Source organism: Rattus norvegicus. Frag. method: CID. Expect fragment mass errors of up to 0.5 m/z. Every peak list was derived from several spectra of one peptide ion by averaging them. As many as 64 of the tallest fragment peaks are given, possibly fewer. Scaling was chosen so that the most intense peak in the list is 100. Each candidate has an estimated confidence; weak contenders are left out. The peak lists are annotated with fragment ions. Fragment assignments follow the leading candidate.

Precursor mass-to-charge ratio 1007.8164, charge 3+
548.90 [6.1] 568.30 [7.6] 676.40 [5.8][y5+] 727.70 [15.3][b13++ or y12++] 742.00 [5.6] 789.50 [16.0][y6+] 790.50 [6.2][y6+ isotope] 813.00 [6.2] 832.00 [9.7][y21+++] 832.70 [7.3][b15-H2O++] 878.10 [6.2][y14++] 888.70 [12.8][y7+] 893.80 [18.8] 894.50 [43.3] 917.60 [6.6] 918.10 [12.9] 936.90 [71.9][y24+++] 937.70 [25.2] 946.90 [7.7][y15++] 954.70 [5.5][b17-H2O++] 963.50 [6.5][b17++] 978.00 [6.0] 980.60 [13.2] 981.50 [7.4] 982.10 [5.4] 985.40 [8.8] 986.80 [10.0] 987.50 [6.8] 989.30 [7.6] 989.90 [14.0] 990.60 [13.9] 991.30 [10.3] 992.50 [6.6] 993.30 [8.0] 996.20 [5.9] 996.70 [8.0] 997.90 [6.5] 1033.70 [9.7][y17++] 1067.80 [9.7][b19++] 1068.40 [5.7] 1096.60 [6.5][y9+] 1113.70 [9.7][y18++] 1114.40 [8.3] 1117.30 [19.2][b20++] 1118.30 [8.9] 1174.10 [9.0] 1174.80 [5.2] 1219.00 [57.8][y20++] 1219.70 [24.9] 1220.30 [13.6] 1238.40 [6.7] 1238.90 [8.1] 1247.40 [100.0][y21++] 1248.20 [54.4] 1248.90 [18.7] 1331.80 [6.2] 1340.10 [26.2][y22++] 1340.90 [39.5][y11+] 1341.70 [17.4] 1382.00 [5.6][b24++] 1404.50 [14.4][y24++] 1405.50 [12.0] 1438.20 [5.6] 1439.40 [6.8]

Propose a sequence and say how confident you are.
* TLGAWGPLC(cam)SSHWDIEDAHVLC(cam)QQLK, probability 0.99

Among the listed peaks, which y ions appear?
y5, y6, y7, y9, y11, y14, y15, y17, y18, y20, y21, y22 and y24.

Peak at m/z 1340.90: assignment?
The peak at m/z 1340.90 is assigned to y11+, which represents the last 11 residues (EDAHVLCQQLK), charge 1+.

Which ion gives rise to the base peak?
The identity of the m/z 1247.40 peak is y21++: the last 21 residues (GPLCSSHWDIEDAHVLCQQLK), charge 2+.